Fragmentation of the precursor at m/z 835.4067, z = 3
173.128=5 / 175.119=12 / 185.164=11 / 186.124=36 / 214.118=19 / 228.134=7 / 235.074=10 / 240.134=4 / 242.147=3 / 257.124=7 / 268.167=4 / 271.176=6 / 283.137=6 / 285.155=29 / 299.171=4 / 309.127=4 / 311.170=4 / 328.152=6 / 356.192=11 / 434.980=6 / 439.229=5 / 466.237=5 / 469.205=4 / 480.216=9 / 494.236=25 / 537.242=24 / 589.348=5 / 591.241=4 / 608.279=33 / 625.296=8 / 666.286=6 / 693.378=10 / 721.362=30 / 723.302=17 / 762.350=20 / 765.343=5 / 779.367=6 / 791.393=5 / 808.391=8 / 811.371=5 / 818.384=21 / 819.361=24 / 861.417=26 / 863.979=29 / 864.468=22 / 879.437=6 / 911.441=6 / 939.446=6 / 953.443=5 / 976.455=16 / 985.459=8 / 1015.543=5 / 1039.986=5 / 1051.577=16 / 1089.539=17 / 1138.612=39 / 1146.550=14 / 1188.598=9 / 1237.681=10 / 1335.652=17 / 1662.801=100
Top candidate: [Carbamidomethyl]-GVAAAGAEGTPTEFVIDVHGETYR 70%
Neutral mass: 2503.198 Da
Ions assigned: 175.12 [y1], 186.12 [a2], 214.12 [b2], 242.15 [internal VAA], 285.16 [b3], 328.15 [internal PTE], 356.19 [b4], 439.23 [y3], 466.24 [b6-H2O], 480.22 [y8-NH3^2+], 625.30 [y5], 762.35 [y6], 861.42 [y7], 939.45 [b11], 976.46 [y8], 1089.54 [y9], 1188.60 [y10], 1335.65 [y11], 1662.80 [y14]

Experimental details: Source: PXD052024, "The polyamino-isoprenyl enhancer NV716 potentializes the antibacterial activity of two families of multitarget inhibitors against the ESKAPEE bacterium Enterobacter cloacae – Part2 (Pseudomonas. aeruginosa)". organism=Pseudomonas aeruginosa BWHPSA046. Sample conditions: strain: PAO1; material: total cell lysate; extract: streptavidin enrichment of desthiobiotin-clicked proteins. Digested with trypsin. Analysis was carried out on Q Exactive Plus. Fragment peaks have been charge-reduced to 1+ wherever their charge could be determined.